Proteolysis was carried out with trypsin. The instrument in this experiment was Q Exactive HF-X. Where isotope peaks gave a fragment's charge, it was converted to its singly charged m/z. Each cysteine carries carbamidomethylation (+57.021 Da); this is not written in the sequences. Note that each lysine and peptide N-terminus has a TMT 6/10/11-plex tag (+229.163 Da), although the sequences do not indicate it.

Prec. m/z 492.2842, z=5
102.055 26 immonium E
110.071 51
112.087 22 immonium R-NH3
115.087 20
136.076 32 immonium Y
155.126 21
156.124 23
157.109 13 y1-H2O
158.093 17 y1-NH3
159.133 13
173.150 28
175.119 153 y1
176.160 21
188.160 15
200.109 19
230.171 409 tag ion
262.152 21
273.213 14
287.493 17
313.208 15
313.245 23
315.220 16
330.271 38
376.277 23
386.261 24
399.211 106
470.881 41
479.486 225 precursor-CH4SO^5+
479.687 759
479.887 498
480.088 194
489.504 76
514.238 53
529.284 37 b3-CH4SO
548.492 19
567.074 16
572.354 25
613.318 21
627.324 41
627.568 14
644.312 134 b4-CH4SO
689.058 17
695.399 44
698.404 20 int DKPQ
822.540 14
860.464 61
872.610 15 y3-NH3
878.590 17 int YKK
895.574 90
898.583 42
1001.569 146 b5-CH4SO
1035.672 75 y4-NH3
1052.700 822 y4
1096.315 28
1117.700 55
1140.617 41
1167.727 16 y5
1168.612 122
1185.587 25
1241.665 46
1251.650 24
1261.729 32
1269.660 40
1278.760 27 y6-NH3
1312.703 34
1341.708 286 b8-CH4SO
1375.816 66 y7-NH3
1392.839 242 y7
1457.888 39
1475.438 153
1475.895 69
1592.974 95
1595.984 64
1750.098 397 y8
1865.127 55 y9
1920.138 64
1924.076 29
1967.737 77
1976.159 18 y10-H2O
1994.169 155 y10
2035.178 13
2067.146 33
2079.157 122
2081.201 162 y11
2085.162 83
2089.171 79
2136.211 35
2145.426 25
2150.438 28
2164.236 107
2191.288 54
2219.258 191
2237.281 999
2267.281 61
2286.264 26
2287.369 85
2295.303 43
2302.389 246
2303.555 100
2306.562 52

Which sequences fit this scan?
M[+15.9949]SEDKPQDYKKR
ID confidence: 99%
Also possible: none in contention

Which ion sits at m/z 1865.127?
Peak m/z 1865.127 -> y9: the last 9 residues (DKPQDYKKR), charge 1+.

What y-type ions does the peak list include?
y1, y4, y5, y7, y8, y9, y10 and y11.